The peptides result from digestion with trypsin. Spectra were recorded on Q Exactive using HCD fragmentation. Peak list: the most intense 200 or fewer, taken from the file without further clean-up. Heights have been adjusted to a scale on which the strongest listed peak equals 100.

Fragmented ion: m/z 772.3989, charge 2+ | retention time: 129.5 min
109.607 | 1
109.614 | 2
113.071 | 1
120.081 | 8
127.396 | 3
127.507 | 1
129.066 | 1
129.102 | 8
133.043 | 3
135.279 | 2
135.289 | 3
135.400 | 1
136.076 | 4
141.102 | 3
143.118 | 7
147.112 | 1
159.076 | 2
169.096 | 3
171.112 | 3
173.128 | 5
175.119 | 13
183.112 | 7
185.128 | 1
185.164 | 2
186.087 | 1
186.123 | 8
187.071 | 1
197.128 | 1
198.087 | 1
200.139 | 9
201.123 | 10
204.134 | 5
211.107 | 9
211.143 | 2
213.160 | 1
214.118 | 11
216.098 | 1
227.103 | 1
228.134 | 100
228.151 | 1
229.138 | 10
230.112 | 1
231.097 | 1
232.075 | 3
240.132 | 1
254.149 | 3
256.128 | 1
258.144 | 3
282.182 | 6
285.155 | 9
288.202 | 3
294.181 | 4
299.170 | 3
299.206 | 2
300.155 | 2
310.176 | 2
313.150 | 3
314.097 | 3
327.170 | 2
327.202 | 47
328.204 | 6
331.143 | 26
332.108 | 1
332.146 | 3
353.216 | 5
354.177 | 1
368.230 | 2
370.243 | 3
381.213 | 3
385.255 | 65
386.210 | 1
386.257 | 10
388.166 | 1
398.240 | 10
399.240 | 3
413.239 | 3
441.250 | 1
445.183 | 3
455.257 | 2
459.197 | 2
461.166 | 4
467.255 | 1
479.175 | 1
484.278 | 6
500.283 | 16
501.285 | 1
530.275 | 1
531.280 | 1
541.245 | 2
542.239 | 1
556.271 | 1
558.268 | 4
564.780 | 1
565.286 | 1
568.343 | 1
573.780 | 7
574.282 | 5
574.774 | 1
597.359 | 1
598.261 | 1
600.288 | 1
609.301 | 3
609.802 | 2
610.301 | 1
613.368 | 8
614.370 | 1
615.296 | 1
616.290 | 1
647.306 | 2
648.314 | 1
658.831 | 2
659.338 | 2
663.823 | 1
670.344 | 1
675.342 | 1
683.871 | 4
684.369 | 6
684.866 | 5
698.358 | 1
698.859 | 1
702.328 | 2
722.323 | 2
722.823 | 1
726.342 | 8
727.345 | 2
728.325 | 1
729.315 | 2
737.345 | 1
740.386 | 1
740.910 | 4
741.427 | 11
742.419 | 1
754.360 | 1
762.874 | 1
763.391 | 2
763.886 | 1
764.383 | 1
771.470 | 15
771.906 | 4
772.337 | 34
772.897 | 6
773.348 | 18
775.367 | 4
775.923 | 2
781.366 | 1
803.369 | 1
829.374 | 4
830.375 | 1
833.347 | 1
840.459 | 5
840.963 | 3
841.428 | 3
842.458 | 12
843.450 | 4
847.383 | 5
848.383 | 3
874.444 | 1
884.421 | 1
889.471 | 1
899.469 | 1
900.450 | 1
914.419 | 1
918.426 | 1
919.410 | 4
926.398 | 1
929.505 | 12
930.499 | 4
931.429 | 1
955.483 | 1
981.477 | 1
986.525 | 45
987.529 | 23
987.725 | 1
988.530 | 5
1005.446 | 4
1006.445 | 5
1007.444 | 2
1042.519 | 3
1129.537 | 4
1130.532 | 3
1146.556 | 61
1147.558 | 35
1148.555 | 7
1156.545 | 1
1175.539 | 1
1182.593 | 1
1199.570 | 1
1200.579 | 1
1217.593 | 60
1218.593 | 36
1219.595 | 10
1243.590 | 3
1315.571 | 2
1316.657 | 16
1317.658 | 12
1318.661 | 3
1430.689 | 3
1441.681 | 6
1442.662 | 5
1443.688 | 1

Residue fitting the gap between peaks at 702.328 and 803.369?
Gap 101.041: threonine (T), residue mass 101.048.

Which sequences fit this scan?
INVAC(cam)GSTQLDPLR (99%)

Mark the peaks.
- Imm-C(cam), 133.043
- int VA-28, 143.118
- int VA, 171.112
- y1, 175.119
- int NV-28, 186.123
- a2, 200.139
- b2-17, 211.107
- int PL, 211.143
- int NV, 214.118
- b2, 228.134
- b2 iso1, 229.138
- int TQ, 230.112
- int AC(cam), 232.075
- int NVA, 285.155
- y2, 288.202
- a3, 299.206
- b3-17, 310.176
- b3, 327.202
- b3 iso1, 328.204
- int VAC(cam), 331.143
- int VAC(cam) iso1, 332.146
- y3-17, 368.230
- a4, 370.243
- b4-17, 381.213
- y3, 385.255
- y3 iso1, 386.257
- int VAC(cam)G, 388.166
- b4, 398.240
- b4 iso1, 399.240
- int NVAC(cam), 445.183
- y4, 500.283
- y4 iso1, 501.285
- a5, 530.275
- b5-17, 541.245
- b5, 558.268
- y10-18^2, 564.780
- y10-18^2 iso1, 565.286
- y10^2, 573.780
- y10^2 iso1, 574.282
- b6-17, 598.261
- y11-18^2, 600.288
- y11^2, 609.301
- y11^2 iso1, 609.802
- y11^2 iso2, 610.301
- y5, 613.368
- y5 iso1, 614.370
- b6, 615.296
- y12^2, 658.831
- y12^2 iso1, 659.338
- b7, 702.328
- y6, 741.427
- parent-18^2, 763.391
- parent-18^2 iso1, 763.886
- parent-18^2 iso2, 764.383
- b8, 803.369
- y8, 929.505
- b9, 931.429
- y9, 986.525
- y9 iso1, 987.529
- y9 iso2, 988.530
- y10-17, 1129.537
- y10-17 iso1, 1130.532
- y10, 1146.556
- y10 iso1, 1147.558
- y10 iso2, 1148.555
- y11-18, 1199.570
- y11-18 iso1, 1200.579
- y11, 1217.593
- y11 iso1, 1218.593
- y11 iso2, 1219.595
- y12, 1316.657
- y12 iso1, 1317.658
- y12 iso2, 1318.661
- y13, 1430.689

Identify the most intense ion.
m/z 228.134 represents b2, namely the first 2 residues (IN), charge 1+.